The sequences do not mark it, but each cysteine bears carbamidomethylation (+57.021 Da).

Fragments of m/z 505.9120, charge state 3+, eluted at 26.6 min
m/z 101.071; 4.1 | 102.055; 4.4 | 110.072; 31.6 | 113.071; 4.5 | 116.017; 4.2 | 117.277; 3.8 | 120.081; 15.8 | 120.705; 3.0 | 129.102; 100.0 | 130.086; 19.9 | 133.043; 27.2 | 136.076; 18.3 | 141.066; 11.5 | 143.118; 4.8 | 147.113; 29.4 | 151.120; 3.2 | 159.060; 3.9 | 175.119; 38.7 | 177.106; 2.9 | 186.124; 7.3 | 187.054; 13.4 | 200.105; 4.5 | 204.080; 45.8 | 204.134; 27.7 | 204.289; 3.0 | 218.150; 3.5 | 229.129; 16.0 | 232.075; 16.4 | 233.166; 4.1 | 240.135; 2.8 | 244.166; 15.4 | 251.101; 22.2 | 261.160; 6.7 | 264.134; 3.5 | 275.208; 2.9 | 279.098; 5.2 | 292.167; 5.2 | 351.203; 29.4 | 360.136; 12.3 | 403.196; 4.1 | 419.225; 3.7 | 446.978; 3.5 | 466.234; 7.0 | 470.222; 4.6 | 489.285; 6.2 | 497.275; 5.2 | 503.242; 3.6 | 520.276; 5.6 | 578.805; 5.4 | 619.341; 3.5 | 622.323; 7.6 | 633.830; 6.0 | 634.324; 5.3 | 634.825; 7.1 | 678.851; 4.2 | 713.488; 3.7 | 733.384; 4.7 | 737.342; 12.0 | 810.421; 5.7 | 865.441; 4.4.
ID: CAQYKKDGVDFGK - 99%
Modified residues: only the fixed ones | Error: -3.0 ppm | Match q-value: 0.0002 | Residues whose order the peaks leave open: C1-A2, G8-V9
Labelled peaks: 101.071 (imm Q), 120.081 (imm F), 129.102 (y1-18), 130.086 (y1-17), 133.043 (a1), 136.076 (imm Y), 147.113 (y1), 186.124 (y2-18), 200.105 (AQ internal), 204.080 (a2), 204.134 (y2), 232.075 (b2), 292.167 (YK internal), 351.203 (y3), 360.136 (b3), 466.234 (y4), 497.275 (y9^2), 578.805 (y10^2), 622.323 (y6), 633.830 (y11-18^2), 634.324 (y11-17^2), 634.825 (y11-17^2+i), 737.342 (y7), 865.441 (y8)
Another precursor seems to contribute: DYNVTANSK, charge 2, m/z 506.24; its peaks: 279.098 (b2), 419.225 (y4), 520.276 (y5), 619.341 (y6), 733.384 (y7)

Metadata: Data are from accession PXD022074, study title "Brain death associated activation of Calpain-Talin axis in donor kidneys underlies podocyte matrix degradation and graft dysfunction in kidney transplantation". organism=Homo sapiens. Recorded for this sample: run type: fraction series; material: kidney cortex biopsy, pooled; fraction: gel slice 16. The digestion used trypsin. Instrument for these spectra: Q Exactive HF.